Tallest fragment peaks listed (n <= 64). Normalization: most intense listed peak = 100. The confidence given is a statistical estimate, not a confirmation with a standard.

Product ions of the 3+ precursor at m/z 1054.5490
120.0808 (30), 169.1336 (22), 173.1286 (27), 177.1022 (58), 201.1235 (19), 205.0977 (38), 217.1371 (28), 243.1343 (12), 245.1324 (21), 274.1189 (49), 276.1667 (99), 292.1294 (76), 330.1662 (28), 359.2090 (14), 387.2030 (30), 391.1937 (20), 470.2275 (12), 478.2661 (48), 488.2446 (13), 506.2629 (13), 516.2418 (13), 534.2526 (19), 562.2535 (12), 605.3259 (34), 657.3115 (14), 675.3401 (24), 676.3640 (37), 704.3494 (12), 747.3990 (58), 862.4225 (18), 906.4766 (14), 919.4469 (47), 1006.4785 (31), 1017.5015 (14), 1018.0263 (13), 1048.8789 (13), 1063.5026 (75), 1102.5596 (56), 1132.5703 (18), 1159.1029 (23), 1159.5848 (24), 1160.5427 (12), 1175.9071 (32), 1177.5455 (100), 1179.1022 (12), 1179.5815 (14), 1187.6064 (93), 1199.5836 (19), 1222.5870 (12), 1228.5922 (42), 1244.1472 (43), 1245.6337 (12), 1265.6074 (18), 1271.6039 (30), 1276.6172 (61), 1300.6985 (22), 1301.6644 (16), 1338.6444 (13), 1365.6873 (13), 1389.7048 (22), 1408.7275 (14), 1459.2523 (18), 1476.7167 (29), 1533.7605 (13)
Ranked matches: {"LMTSELLGLGLLDKADVQNEDKNWPAYK": "90%"}
Elemental formula: C141H225N35O45S; Calculated monoisotopic mass: 3160.6115 Da; Source protein: Xaa-Pro aminopeptidase (Celly_1399, F0RHW2); Location: 323-350; Taxon: Cellulophaga lytica
Identified fragments:
- y21(2+), 1187.6064
- y19(2+), 1102.5596
- y4, 478.2661
- y22(2+), 1244.1472
- SEL internal, 330.1662
- a2, 217.1371
- b6, 675.3401
- y20(2+), 1159.1029
- y23(2+), 1300.6985
- b2, 245.1324
- y26(2+), 1459.2523
- y17(2+), 1017.5015
- y25(2+), 1408.7275
- y7, 906.4766
- precursor-17(3+), 1048.8789
- b5, 562.2535
- y21-17(2+), 1179.1022

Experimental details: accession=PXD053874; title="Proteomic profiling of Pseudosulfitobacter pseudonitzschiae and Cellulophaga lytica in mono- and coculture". The study's record names Cellulophaga lytica and Pseudosulfitobacter pseudonitzschiae. Cells harvested from RMAR agar plates, lysed in SDS/DTT buffer by sonication, digested using protein aggregation capture on microparticles; nano-LC (nLC1000) Orbitrap Exploris 480 data-dependent MS/MS, label-free quantification with MaxQuant. Conditions of this sample: material: cells from agar colonies; medium: RMAR agar (1.2% agar). The enzyme used for digestion was trypsin. Precursors were fragmented using HCD; instrument: Orbitrap Exploris 480.